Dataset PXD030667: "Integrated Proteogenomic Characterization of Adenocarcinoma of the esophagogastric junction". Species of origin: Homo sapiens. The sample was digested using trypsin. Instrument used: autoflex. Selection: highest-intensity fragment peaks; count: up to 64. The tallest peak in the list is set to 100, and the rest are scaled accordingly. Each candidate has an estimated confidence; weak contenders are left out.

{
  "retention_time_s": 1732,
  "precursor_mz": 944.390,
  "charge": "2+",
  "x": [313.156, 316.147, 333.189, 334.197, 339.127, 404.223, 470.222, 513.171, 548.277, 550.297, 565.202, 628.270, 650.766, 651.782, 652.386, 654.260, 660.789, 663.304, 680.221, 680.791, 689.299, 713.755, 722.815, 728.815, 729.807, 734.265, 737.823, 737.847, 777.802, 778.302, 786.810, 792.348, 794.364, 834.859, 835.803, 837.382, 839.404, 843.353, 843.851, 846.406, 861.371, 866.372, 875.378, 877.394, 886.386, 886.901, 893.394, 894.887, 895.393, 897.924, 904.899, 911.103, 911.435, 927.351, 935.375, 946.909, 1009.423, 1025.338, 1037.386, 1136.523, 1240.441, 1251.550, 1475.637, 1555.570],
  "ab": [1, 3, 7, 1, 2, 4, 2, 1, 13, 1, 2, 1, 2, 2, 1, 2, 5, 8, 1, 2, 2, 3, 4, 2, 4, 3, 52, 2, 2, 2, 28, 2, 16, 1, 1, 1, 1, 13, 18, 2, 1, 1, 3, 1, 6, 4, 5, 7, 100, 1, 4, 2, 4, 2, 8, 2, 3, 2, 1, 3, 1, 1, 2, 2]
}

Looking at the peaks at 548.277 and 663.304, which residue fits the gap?
A gap of 115.027 fits aspartate (D), residue mass 115.027.

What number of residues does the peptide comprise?
It contains 17 residues.

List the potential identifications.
{"SDLPGS(ph)DKDTEDGSAWK": "99%"}

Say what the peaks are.
mz,ion
316.15,b3
333.19,y2
404.22,y3
470.22,b5
548.28,y5
565.20,int PGS(ph)DK
654.26,b7-H3PO4
660.79,y12-H3PO4²⁺
663.30,y6
680.22,int PGS(ph)DKD
689.30,y13-H3PO4²⁺
734.27,b14-NH3²⁺
737.82,y14-H3PO4²⁺
777.80,y14-H2O²⁺
778.30,b15²⁺
786.81,y14²⁺
792.35,y7
794.36,y15-H3PO4²⁺
843.35,y15²⁺
843.85,y15²⁺ isotope
875.38,y8-H2O
893.39,y8
895.39,parent-H3PO4²⁺
935.38,parent-H2O²⁺
1136.52,y10
1251.55,y11
1555.57,b15

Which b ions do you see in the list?
b3, b5 and b15.

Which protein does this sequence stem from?
Na(+)/H(+) exchange regulatory cofactor NHE-RF2 (NHERF2, Q15599), residues 275 to 291.

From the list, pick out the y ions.
y2, y3, y5, y6, y7, y8, y10, y11, y14 and y15.